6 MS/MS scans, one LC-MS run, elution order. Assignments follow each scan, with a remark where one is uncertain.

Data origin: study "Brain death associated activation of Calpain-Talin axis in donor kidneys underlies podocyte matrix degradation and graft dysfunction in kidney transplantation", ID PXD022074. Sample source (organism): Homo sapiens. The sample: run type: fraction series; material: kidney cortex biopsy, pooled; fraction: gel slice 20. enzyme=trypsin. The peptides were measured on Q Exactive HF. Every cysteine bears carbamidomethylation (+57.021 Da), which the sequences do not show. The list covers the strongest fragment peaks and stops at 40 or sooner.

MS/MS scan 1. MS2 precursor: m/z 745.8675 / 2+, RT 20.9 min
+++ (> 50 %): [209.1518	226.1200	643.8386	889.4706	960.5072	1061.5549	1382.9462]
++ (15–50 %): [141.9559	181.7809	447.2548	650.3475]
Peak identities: int(PGA) (226.1200) | y4+ (447.2548) | y14++ (643.8386) | y9+ (889.4706) | y10+ (960.5072) | y11+ (1061.5549)
Peptide call: M[+15.9949]GPGATAGGAEKSNVK
P(correct): 0.90
PTMs: oxidation on M1; Elemental formula: C60H103N19O23S; Species: Homo sapiens; Precursor neutral mass: 1489.720 Da

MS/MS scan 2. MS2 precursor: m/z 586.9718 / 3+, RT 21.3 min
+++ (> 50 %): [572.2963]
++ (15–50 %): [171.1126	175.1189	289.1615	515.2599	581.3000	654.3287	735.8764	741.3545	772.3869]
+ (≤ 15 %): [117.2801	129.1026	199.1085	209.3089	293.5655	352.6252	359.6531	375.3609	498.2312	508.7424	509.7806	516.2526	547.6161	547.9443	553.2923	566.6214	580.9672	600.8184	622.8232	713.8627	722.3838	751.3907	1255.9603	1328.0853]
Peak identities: a2+ (171.1126) | y1+ (175.1189) | b2+ (199.1085) | y2+ (289.1615) | y4-NH3+ (498.2312) | b9++ (509.7806) | y4+ (515.2599) | y14+++ (553.2923) | parent-H2O+++ (580.9672) | parent-NH3+++ (581.3000) | b11++ (622.8232) | y11++ (654.3287) | b13++ (735.8764) | y6+ (741.3545) | y13-NH3++ (772.3869)
Peptide call: TPPRPQGQRPEPENR
P(correct): 0.90
PTMs: none; Elemental formula: C73H119N27O24; Species: Homo sapiens; Precursor neutral mass: 1757.894 Da

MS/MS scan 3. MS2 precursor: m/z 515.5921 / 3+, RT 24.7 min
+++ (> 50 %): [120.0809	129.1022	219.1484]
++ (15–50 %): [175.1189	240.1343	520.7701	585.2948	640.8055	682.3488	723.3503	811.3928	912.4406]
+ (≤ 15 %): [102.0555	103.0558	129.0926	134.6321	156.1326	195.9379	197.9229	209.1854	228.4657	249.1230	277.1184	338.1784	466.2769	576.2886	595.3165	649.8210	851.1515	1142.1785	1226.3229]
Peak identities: imm(E) (102.0555) | imm(F) (120.0809) | y1+ (175.1189) | a2+ (219.1484) | int(FE-CO) (249.1230) | int(FE) (277.1184) | y2+ (338.1784) | y3+ (466.2769) | y8++ (520.7701) | y9-H2O++ (576.2886) | y9++ (585.2948) | y4+ (595.3165) | y10-H2O++ (640.8055) | y10++ (649.8210) | y5+ (682.3488) | y11++ (723.3503) | y6+ (811.3928) | y7+ (912.4406)
Peptide call: VFEEKTESEKYR
P(correct): 0.99
PTMs: none; Elemental formula: C68H105N17O24; Species: Homo sapiens; Precursor neutral mass: 1543.754 Da

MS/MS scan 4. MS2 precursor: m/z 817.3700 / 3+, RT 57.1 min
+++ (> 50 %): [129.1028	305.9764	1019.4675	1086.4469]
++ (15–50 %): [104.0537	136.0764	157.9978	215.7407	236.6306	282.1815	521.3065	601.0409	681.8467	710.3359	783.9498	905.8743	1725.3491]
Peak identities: imm(M) (104.0537) | y1-H2O+ (129.1028) | imm(Y) (136.0764) | y6+ (710.3359) | b8+ (1019.4675) | y9+ (1086.4469)
Peptide call: KPWTEYVDMTLCTDM[+15.9949]SDITK
P(correct): 0.60
Precursor neutral mass: 2449.088 Da

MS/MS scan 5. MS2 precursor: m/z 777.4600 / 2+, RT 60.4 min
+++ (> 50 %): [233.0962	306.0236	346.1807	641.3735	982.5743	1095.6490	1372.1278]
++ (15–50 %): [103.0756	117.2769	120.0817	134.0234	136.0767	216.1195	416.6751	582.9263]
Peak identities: b2+ (233.0962) | b3+ (346.1807) | y6+ (641.3735) | y9+ (982.5743) | y10+ (1095.6490)
Peptide call: TMLLLDILPSRGPK
P(correct): 0.90
PTMs: none; Elemental formula: C70H124N18O19S; Species: Homo sapiens; Precursor neutral mass: 1552.905 Da

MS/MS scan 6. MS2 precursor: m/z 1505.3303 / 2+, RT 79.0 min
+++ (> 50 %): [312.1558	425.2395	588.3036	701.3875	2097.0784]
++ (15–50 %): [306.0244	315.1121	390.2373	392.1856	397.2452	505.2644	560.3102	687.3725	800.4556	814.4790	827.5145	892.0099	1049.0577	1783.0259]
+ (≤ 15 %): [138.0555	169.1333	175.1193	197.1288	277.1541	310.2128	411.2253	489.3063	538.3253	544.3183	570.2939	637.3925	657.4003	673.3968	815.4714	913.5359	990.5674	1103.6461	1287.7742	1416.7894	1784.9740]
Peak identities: y1+ (175.1193) | b3+ (310.2128) | int(PVD) (312.1558) | int(PGC) (315.1121) | int(IYI) (390.2373) | int(VPVD) (411.2253) | int(PVDI) (425.2395) | int(DIYI) (505.2644) | y4+ (544.3183) | int(PVDIY) (588.3036) | b6+ (637.3925) | y5+ (657.4003) | int(PVDIYI) (701.3875) | b7+ (800.4556) | y7+ (827.5145) | y16++ (892.0099) | b8+ (913.5359) | y8+ (990.5674) | y19++ (1049.0577) | y9+ (1103.6461) | y11+ (1287.7742) | y16+ (1783.0259) | y19+ (2097.0784)
Peptide call: IVPVDIYIPGCPPTAEALLYGILQLQR
P(correct): 0.90
PTMs: only the fixed ones; Elemental formula: C140H225N33O38S; Species: Homo sapiens; Precursor neutral mass: 3008.646 Da